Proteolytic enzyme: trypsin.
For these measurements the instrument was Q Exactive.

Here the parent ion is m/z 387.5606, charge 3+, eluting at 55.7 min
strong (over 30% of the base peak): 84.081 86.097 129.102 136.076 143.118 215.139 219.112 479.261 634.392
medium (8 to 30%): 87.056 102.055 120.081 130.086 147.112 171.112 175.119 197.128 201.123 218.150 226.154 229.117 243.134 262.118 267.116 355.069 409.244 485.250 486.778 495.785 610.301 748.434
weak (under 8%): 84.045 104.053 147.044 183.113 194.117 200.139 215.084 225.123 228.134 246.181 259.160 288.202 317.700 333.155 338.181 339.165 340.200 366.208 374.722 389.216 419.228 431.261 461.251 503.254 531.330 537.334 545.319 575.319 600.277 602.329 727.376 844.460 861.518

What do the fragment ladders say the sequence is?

The precursor at m/z 387.5606 with charge 3+ has a neutral mass of 1159.660 Da.

Starting from water plus a proton (19.018), the y series reads from the C-terminus:
y1 147.112: +128.094 = K
y2 246.181: +99.069 = V
y3 409.244: +163.063 = Y
y4 537.334: +128.090 = K
y5 634.392: +97.058 = P
y6 748.434: +114.042 = N
y7 861.518: +113.084 = L/I
From the last y ion up to MH+: 299.15 = perhaps L/I + W (order unknown)

Together the steps give (299.15 Da)LNPKYVK, with each open stretch written as its mass. L stands for leucine or isoleucine, which have the same mass.

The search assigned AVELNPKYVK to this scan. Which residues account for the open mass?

AVE weighs 299.148, for the gap of 299.15.
Total: 1159.660 Da calculated, 1159.660 Da from the precursor.

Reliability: confident
Fragment ions: 84.045 is imm. E-H2O; 84.081 is imm. K-NH3; 86.097 is imm. L/I; 87.056 is imm. N; 102.055 is imm. E; 129.102 is y1-H2O; 130.086 is y1-NH3; 136.076 is imm. Y; 143.118 is a2; 147.112 is y1; 171.112 is b2; 200.139 is internal LN-CO; 201.123 is internal VE-CO; 215.139 is internal EL-CO; 225.123 is internal EL-H2O; 226.154 is internal PK; 228.134 is internal LN; 229.117 is internal VE; 243.134 is internal EL; 246.181 is y2; 317.700 is y5 2+; 340.200 is internal NPK; 366.208 is y6-NH3 2+; 374.722 is y6 2+; 389.216 is internal PKY; 409.244 is y3; 431.261 is y7 2+; 486.778 is y8-H2O 2+; 495.785 is y8 2+; 537.334 is y4; 545.319 is y9 2+; 634.392 is y5; 748.434 is y6; 861.518 is y7